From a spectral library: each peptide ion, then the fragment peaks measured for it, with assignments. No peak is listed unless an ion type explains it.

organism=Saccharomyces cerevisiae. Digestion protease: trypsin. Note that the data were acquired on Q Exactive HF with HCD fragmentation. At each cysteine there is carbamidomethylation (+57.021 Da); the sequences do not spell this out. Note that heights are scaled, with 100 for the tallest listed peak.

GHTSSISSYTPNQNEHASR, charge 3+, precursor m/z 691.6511
<peaks>
(167.093, 24) = a(2)+;
(175.119, 25) = y(1)+;
(195.087, 87) = b(2)+;
(212.102, 19) = PN internal;
(262.150, 14) = y(2)+;
(296.135, 27) = b(3)+;
(333.187, 20) = y(3)+;
(452.187, 18) = b(5)-H2O+;
(526.745, 11) = y(9)++;
(565.277, 13) = b(6)-H2O+;
(581.275, 10) = y(5)-H2O+;
(583.282, 12) = b(6)+;
(652.300, 10) = b(7)-H2O+;
(713.331, 25) = y(6)+;
(739.338, 19) = b(8)-H2O+;
(841.386, 17) = y(7)+;
(938.403, 10) = y(8)-NH3+;
(955.432, 24) = y(8)+;
(1035.459, 25) = y(9)-NH3+;
(1052.485, 100) = y(9)+;
(1153.531, 12) = y(10)+
</peaks>
Reliability: 99%

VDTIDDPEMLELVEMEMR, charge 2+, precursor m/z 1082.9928
<peaks>
(215.102, 33) = b(2)+;
(298.138, 27) = b(3)-H2O+;
(306.159, 17) = y(2)+;
(316.149, 29) = b(3)+;
(358.141, 14) = PEM internal;
(566.240, 23) = y(4)+;
(600.267, 11) = PEMLE internal;
(695.281, 15) = y(5)+;
(794.349, 16) = y(6)+;
(907.438, 21) = y(7)+;
(1036.484, 23) = y(8)+;
(1149.568, 25) = y(9)+;
(1280.592, 17) = y(10)+;
(1506.699, 100) = y(12)+;
(1736.769, 20) = y(14)+
</peaks>
Reliability: 99%

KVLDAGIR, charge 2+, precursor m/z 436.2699
<peaks>
(72.082, 7) = Imm-V;
(84.081, 100) = Imm-K-NH3;
(86.097, 23) = Imm-L/I;
(101.108, 7) = a(1)+;
(112.088, 3) = Imm-R-NH3;
(158.093, 4) = y(1)-NH3+;
(175.119, 19) = y(1)+;
(399.236, 2) = y(4)-NH3+;
(416.262, 19) = y(4)+;
(531.289, 4) = y(5)+;
(644.374, 9) = y(6)+
</peaks>
Reliability: 98%

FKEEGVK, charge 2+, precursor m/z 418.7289
<peaks>
(72.081, 18) = Imm-V;
(84.081, 57) = Imm-K-NH3;
(101.109, 3) = Imm-K;
(102.055, 3) = Imm-E;
(120.081, 65) = Imm-F;
(129.102, 100) = y(1)-H2O+;
(130.086, 20) = y(1)-NH3+;
(147.113, 24) = y(1)+;
(246.182, 4) = y(2)+;
(303.204, 8) = y(3)+;
(316.115, 6) = EEG internal;
(432.243, 3) = y(4)+;
(543.279, 8) = y(5)-H2O+;
(561.289, 10) = y(5)+;
(689.376, 6) = y(6)+
</peaks>
Reliability: 99%

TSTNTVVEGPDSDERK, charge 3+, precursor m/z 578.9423
<peaks>
(129.102, 100) = y(1)-H2O+;
(147.113, 36) = y(1)+;
(161.092, 69) = a(2)+;
(171.077, 39) = b(2)-H2O+;
(189.086, 40) = b(2)+;
(423.699, 36) = y(7)++;
(432.255, 90) = y(3)+;
(452.212, 37) = y(8)++;
(634.312, 74) = y(5)+;
(749.343, 41) = y(6)+;
(846.396, 33) = y(7)+;
(903.415, 100) = y(8)+;
(1014.442, 24) = y(9)-H2O+;
(1032.456, 52) = y(9)+;
(1131.528, 44) = y(10)+
</peaks>
Reliability: 99%